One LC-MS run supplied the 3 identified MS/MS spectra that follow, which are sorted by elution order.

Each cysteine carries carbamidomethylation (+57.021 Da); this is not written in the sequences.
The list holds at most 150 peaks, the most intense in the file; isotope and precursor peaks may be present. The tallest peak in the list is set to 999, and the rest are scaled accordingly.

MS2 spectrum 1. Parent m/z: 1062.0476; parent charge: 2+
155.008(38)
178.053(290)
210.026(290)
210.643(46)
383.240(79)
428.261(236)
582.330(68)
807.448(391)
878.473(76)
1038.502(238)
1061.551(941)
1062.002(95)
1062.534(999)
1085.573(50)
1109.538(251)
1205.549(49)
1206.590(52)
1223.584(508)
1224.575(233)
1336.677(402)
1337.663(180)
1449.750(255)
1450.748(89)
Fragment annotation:
| m/z | ion |
|---|---|
| 1223.584 | y11 |
| 1336.677 | y12 |
| 807.448 | y7 |
| 1449.750 | y13 |
| 1109.538 | y10 |
| 1038.502 | y9 |
| 1450.748 | y13 13C |
| 383.240 | y3 |
| 878.473 | y8 |
| 582.330 | y5 |
| 1085.573 | b11 |
Best candidate: VEGSSTLLLNACAPQAQHVK (confidence 90%)
Precursor mass error: -1.6 ppm
Residues whose order the peaks leave open: V1-L7, P14-Q15, A16-Q17, H18-K20

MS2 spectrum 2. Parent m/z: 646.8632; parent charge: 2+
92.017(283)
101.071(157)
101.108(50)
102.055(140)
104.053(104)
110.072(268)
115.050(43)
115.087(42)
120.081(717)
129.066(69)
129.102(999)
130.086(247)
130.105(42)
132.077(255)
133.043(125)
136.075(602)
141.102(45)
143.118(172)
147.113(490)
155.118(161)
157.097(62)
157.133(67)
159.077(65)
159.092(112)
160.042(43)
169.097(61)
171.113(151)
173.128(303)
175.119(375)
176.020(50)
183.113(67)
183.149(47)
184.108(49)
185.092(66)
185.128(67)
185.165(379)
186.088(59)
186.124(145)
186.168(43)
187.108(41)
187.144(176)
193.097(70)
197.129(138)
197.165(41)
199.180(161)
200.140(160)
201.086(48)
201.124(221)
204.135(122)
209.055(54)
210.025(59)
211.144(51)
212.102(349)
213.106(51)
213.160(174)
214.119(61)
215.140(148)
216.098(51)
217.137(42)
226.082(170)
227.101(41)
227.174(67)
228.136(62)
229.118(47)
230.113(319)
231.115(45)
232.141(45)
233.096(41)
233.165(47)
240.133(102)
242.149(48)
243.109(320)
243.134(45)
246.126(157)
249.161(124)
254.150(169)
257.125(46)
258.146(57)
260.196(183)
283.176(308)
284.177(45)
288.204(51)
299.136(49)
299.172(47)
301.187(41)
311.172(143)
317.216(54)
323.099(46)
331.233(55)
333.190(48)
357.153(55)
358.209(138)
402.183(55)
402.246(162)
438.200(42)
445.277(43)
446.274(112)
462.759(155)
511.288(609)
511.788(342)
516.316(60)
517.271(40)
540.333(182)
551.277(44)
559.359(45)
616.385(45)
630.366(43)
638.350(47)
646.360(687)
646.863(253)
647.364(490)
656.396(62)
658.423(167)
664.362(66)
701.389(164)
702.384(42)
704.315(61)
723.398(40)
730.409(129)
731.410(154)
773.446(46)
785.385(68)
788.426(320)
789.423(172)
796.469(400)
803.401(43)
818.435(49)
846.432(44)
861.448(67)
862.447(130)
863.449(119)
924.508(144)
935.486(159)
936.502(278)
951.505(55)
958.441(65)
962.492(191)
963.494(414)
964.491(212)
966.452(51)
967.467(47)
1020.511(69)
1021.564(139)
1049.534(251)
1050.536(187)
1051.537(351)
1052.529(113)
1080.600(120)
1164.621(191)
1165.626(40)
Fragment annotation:
| m/z | ion |
|---|---|
| 136.075 | imm. Y |
| 175.119 | y1 |
| 1051.537 | y9 |
| 936.502 | y8 |
| 646.863 | precursor 2+ |
| 1164.621 | y10 |
| 658.423 | y6 |
| 446.274 | y4 |
| 101.108 | a1 |
| 333.190 | y3 |
| 638.350 | precursor-NH3 2+ |
| 773.446 | y7 |
| 232.141 | y2 |
| 559.359 | y5 |
| 517.271 | y9-H2O 2+ |
| 1165.626 | y10 13C |
Best candidate: KLDYDVIITGR (confidence 90%)
Precursor mass error: -1.4 ppm
Residues whose order the peaks leave open: none

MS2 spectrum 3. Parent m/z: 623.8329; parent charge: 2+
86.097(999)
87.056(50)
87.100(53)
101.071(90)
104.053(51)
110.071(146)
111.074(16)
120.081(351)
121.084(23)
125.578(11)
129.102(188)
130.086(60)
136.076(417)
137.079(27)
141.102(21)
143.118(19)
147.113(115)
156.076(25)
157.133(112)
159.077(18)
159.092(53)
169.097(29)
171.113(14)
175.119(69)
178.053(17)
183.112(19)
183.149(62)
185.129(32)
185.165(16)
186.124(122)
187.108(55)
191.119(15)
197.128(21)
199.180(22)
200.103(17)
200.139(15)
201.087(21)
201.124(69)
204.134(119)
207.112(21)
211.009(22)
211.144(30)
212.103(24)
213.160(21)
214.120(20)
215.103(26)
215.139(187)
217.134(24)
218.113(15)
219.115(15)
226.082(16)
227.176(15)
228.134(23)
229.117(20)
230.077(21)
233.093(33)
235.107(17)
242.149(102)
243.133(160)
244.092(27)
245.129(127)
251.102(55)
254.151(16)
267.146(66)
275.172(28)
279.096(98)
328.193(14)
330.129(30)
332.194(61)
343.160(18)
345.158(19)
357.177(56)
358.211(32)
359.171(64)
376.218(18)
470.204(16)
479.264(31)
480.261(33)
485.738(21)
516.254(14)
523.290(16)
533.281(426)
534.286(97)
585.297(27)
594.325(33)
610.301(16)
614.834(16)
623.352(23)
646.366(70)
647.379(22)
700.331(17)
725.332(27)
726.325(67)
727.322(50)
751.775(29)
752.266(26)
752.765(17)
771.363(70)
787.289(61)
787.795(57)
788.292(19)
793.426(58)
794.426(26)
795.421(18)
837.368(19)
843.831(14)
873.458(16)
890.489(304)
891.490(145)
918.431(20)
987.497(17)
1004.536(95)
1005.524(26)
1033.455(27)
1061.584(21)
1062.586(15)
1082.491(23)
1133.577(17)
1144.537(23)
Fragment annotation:
| m/z | ion |
|---|---|
| 86.097 | imm. L/I |
| 533.281 | y4 |
| 120.081 | imm. F |
| 890.489 | y7 |
| 215.139 | a2 |
| 243.133 | b2 |
| 891.490 | y7 13C |
| 245.129 | internal PF |
| 534.286 | y4 13C |
| 1004.536 | y8 |
| 646.366 | y5 |
| 175.119 | y1 |
| 359.171 | internal NPF |
| 183.149 | internal IP-CO |
| 793.426 | y6 |
| 357.177 | b3 |
| 87.100 | imm. L/I 13C |
| 87.056 | imm. N |
| 358.211 | internal PFI |
| 211.144 | internal IP |
| 244.092 | internal EN |
| 794.426 | y6 13C |
| 212.103 | internal NP |
| 217.134 | internal PF-CO |
| 121.084 | imm. F 13C |
| 987.497 | y8-NH3 |
| 1133.577 | y9 |
| 226.082 | internal EN-H2O |
| 614.834 | precursor-H2O 2+ |
| 873.458 | y7-NH3 |
| 516.254 | y4-NH3 |
Best candidate: IENPFIPFNR (confidence 95%)
Precursor mass error: +0.5 ppm
Residues whose order the peaks leave open: P7-N9

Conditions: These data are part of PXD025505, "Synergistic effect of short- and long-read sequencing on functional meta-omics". Peptides were generated by digestion with trypsin. Data acquired on Q Exactive HF.